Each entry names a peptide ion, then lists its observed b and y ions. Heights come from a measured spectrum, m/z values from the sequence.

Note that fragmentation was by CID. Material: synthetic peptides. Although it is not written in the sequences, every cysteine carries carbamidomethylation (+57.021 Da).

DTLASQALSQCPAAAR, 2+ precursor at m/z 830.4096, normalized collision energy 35
246.156 7 y2
317.193 8 y3
330.166 2 b3
388.230 2 y4
401.203 4 b4
485.283 66 y5
488.235 3 b5
586.796 2 y11^2+
616.294 5 b6
630.312 3 y12^2+
645.314 100 y6
665.830 5 y13^2+
687.331 23 b7
722.372 5 y14^2+
772.896 18 y15^2+
773.372 42 y7
800.415 50 b8
860.404 91 y8
887.447 16 b9
973.488 41 y9
1015.505 33 b10
1044.526 27 y10
1172.584 9 y11
1175.536 49 b11
1259.616 11 y12
1272.589 1 b12
1330.653 3 y13
1343.626 8 b13
1414.663 24 b14
1485.700 14 b15

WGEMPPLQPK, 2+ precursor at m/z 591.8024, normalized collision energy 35
244.166 10 y2
340.211 3 y6^2+
372.224 2 y3
373.151 18 b3
498.763 1 y9^2+
504.191 32 b4
582.361 18 y5
679.414 100 y6
810.454 19 y7
811.381 11 b7
939.497 19 y8
996.518 5 y9

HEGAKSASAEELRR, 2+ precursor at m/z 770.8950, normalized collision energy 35
267.109 7 b2
395.167 9 b4
444.304 7 y3
509.767 4 y9^2+
523.262 4 b5
549.247 2 b11^2+
573.347 11 y4
573.815 6 y10^2+
605.789 2 b12^2+
609.333 2 y11^2+
610.294 1 b6
637.844 100 y12^2+
681.331 2 b7
683.839 2 b13^2+
702.389 14 y5
860.458 4 y7
931.496 2 y8
968.443 14 b10
1018.528 11 y9
1097.486 10 b11
1146.623 2 y10
1210.570 2 b12
1274.681 3 y12
1366.671 20 b13

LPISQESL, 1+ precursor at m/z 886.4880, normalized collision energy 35
324.228 8 b3
348.177 5 y3
411.260 5 b4
476.235 6 y4
539.319 32 b5
563.267 22 y5
668.361 100 b6
676.351 4 y6
755.393 43 b7
773.404 40 y7

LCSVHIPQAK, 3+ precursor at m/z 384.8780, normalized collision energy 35
147.113 2 y1
218.150 1 y2
222.134 7 y4^2+
274.122 17 b2
278.676 7 y5^2+
299.144 38 b5^2+
346.208 3 y3
347.206 16 y6^2+
355.686 49 b6^2+
361.154 2 b3
396.740 2 y7^2+
440.256 100 y8^2+
443.261 93 y4
460.222 1 b4
468.242 3 b8^2+
503.761 3 b9^2+
520.271 94 y9^2+
556.345 13 y5
597.281 44 b5
693.404 2 y6
710.365 2 b6

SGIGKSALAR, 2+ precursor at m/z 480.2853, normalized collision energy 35
175.119 7 y1
246.156 4 y2
258.145 5 b3
315.166 8 b4
323.206 5 y6^2+
351.716 32 y7^2+
359.240 7 y3
408.259 35 y8^2+
430.277 21 y4
436.769 13 y9^2+
443.261 9 b5
517.309 100 y5
530.293 6 b6
601.330 3 b7
645.404 24 y6
702.426 72 y7
714.414 4 b8
785.452 7 b9
815.510 2 y8

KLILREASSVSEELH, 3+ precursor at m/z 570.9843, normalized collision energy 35
242.186 3 b2
269.161 17 y2
355.270 3 b3
357.177 2 y6^2+
398.203 5 y3
456.287 3 b8^2+
468.354 5 b4
499.803 5 b9^2+
527.246 10 y4
544.249 3 y10^2+
549.338 9 b10^2+
592.854 3 b11^2+
614.278 38 y5
622.299 3 y11^2+
624.456 3 b5
657.375 14 b12^2+
678.841 17 y12^2+
713.346 38 y6
721.896 38 b13^2+
735.383 76 y13^2+
778.438 26 b14^2+
791.925 100 y14^2+
800.378 12 y7
824.535 3 b7
887.411 5 y8
911.567 2 b8
958.448 2 y9
1097.668 3 b10

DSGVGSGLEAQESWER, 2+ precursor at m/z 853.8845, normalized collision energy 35
260.088 2 b3
304.162 10 y2
359.156 13 b4
416.178 8 b5
490.241 25 y3
503.210 8 b6
560.231 5 b7
574.273 1 y9^2+
577.273 56 y4
602.783 2 y10^2+
646.299 3 y11^2+
673.315 22 b8
674.810 39 y12^2+
706.315 54 y5
724.344 25 y13^2+
752.855 52 y14^2+
796.371 12 y15^2+
802.358 37 b9
834.374 51 y6
873.395 19 b10
905.411 100 y7
1001.453 22 b11
1034.454 95 y8
1130.496 29 b12
1147.538 19 y9
1204.559 55 y10
1217.528 15 b13
1291.591 24 y11
1348.613 87 y12
1403.607 7 b14
1447.681 1 y13
1532.650 11 b15

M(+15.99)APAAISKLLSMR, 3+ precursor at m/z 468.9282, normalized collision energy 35
219.080 9 b2
393.191 5 y3
417.747 2 y7^2+
450.255 4 b9^2+
474.289 1 y8^2+
506.276 5 y4
506.797 2 b10^2+
509.808 2 y9^2+
545.326 5 y10^2+
571.291 1 b6
593.852 100 y11^2+
619.360 4 y5
629.371 10 y12^2+